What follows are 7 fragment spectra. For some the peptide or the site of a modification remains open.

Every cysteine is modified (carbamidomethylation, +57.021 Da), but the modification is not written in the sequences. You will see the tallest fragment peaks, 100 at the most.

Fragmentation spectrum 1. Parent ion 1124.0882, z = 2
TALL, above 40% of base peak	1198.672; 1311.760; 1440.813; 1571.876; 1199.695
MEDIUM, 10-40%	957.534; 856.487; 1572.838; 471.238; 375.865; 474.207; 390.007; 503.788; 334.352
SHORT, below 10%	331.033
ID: YAVNDLMEIGALTPLEQLTR [fairly high]
Mods: none; Chemical formula: C99H163N25O32S; Bonds covered: 5 of 19
Matched peaks:
m/z 856.487: y7
m/z 957.534: y8
m/z 1198.672: y11
m/z 1311.760: y12
m/z 1440.813: y13

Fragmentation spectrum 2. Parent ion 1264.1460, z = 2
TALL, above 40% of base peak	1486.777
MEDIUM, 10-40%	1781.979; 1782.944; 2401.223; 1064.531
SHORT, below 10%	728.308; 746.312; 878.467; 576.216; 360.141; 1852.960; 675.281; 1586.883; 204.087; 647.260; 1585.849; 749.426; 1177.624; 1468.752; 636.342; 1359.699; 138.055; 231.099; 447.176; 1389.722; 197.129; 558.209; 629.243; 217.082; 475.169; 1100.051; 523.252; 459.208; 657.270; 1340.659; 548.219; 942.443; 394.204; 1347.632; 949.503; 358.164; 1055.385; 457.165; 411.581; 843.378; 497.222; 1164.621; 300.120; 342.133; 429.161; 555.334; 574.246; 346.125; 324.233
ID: TDTEEVAPVVPPQAEIIEADLYK [fairly high]
Mods: none; Chemical formula: C113H179N25O40; Bonds covered: 10 of 22
Matched peaks:
m/z 1164.621: y10
m/z 1389.722: y12
m/z 1486.777: y13
m/z 1585.849: y14
m/z 1781.979: y16
m/z 217.082: b2
m/z 447.176: b4
m/z 576.216: b5
m/z 675.281: b6
m/z 746.312: b7
m/z 843.378: b8
m/z 942.443: b9
m/z 1468.752: y13-18
m/z 300.120: b3-18
m/z 429.161: b4-18
m/z 558.209: b5-18
m/z 657.270: b6-18
m/z 728.308: b7-18
m/z 548.219: a5
m/z 197.129: internal PV
m/z 231.099: internal TE
m/z 346.125: internal DTE
m/z 358.164: internal EEV
m/z 360.141: internal TEE
m/z 459.208: internal TEEV
m/z 475.169: internal DTEE
m/z 523.252: internal PPQAE

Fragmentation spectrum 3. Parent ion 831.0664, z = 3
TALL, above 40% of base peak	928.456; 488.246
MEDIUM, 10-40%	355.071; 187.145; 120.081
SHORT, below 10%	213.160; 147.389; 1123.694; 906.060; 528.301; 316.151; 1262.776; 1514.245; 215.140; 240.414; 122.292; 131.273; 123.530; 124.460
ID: VISDIIDTDVTDEFPNTQPTDR [low]
Matched peaks:
m/z 488.246: y4
m/z 928.456: y8
m/z 213.160: b2
m/z 528.301: b5
m/z 316.151: internal ISD
m/z 120.081: imm F

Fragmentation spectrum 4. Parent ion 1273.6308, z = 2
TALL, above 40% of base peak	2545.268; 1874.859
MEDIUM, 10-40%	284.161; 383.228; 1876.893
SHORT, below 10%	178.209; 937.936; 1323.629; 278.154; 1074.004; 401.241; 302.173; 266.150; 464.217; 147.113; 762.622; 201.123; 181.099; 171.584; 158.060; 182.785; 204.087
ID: VTTVVATPGQGPDRPQEVSYADMK [fairly high]
Mods: none; Chemical formula: C109H176N30O38S; Bonds covered: 8 of 23
Matched peaks:
m/z 147.113: y1
m/z 278.154: y2
m/z 464.217: y4
m/z 1323.629: y11
m/z 1874.859: y17
m/z 937.936: y17(2+)
m/z 201.123: b2
m/z 302.173: b3
m/z 401.241: b4
m/z 284.161: b3-18
m/z 383.228: b4-18

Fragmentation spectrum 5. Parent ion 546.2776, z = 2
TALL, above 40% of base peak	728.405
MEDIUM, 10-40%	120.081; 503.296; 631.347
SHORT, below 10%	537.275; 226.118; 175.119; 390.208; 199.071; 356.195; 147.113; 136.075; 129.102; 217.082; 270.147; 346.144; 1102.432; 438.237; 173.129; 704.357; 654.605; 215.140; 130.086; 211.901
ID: ESFPQLTNR [high]
Mods: none; Chemical formula: C47H74N14O16; Bonds covered: 6 of 8
Matched peaks:
m/z 175.119: y1
m/z 390.208: y3
m/z 503.296: y4
m/z 631.347: y5
m/z 728.405: y6
m/z 438.237: y7(2+)
m/z 217.082: b2
m/z 356.195: y6-17(2+)
m/z 199.071: b2-18
m/z 346.144: b3-18
m/z 537.275: prec-18(2+)
m/z 215.140: internal LT
m/z 226.118: internal PQ
m/z 120.081: imm F

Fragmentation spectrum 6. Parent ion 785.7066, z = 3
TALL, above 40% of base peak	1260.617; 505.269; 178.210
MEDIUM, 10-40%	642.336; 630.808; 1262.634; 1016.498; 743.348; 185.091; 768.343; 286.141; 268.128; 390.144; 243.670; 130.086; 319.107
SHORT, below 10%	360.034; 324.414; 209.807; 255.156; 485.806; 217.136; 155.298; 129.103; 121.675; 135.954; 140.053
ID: TTTTTTVM[+15.9949]GNAPFGSMVHGATTR [low]
Matched peaks:
m/z 505.269: y5
m/z 642.336: y6
m/z 1016.498: y10
m/z 1260.617: y12
m/z 630.808: y12(2+)
m/z 743.348: y15-17(2+)
m/z 185.091: b2-18
m/z 286.141: b3-18
m/z 319.107: internal M[+15.9949]GN
m/z 390.144: internal M[+15.9949]GNA

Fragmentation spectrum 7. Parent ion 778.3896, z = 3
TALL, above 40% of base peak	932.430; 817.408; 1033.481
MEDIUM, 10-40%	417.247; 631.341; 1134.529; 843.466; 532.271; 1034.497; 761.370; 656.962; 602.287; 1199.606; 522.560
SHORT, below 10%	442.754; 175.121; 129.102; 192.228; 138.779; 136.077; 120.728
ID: KLLMDEILGGETTDGEVDLER [fairly high]
Mods: none; Chemical formula: C98H165N25O38S; Bonds covered: 9 of 20
Matched peaks:
m/z 175.121: y1
m/z 417.247: y3
m/z 532.271: y4
m/z 631.341: y5
m/z 817.408: y7
m/z 932.430: y8
m/z 1033.481: y9
m/z 1134.529: y10
m/z 843.466: b7

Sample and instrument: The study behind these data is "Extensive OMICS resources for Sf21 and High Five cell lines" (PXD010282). The study's record names Spodoptera frugiperda and Trichoplusia ni. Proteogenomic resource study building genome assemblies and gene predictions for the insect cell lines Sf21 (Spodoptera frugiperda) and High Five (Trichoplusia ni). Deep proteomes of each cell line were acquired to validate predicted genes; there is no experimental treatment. Peptides were generated by digestion with trypsin. Multiply charged fragments may be listed at their singly charged m/z, since the data were charge-deconvoluted.